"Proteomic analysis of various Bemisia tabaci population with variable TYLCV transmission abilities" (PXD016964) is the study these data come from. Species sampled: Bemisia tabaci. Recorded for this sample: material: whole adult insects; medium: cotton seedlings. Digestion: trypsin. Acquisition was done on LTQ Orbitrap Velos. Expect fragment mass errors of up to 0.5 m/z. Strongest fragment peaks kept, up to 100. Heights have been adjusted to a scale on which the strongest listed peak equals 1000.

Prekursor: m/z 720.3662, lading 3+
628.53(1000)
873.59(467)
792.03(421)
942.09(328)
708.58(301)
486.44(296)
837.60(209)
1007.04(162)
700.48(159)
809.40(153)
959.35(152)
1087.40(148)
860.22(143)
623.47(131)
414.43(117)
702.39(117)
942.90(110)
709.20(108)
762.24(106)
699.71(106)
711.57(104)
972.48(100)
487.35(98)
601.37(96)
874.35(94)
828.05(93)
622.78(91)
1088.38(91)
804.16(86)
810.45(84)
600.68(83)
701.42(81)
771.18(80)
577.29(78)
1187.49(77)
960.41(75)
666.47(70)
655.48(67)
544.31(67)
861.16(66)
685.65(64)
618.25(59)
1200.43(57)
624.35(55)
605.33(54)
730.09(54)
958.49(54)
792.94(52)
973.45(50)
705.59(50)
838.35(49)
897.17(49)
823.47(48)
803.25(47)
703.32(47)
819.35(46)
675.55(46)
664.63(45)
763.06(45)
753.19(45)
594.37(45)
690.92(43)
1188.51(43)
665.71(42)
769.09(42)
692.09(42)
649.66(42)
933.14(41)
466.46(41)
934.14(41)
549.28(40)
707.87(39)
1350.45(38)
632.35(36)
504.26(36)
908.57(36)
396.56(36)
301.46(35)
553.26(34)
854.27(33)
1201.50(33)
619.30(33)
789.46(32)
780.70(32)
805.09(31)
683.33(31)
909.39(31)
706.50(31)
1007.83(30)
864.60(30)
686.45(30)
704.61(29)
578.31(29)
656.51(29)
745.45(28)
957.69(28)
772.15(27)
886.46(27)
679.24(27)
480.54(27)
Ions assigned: 486.44 y4, 623.47 y5 +H, 809.40 y6 +W, 972.48 y7 +Y, 1087.40 y8 +D, 544.31 y8 2+, 600.68 y9 2+ +L, 792.03 y13 2+, 873.59 y14 2+ +Y, 942.09 y15 2+ +H, 628.53 y15 3+, 414.43 b3 +YLH, 577.29 b4 +Y, 789.46 b6 +PD, 860.22 b7 +A, 959.35 b8 +V, 1187.49 b10 +LD, 594.37 b10 2+, 837.60 b13 2+ +YWH, 1007.04 b16 2+ +PLE, 605.33 y5-H2O, 487.35 y4 isotope, 578.31 b4 isotope, 624.35 y5 isotope, 810.45 y6 isotope, 861.16 b7 isotope, 960.41 b8 isotope, 973.45 y7 isotope, 1088.38 y8 isotope, 1188.51 b10 isotope
Best match: YLHYPDAVLDYWHPLEK [90%]
Modifications: none
Elemental formula: C105H143N23O27
Calculated monoisotopic mass: 2158.0524 Da
Share of listed intensity explained: 55%
Cleavages seen: 12 of 16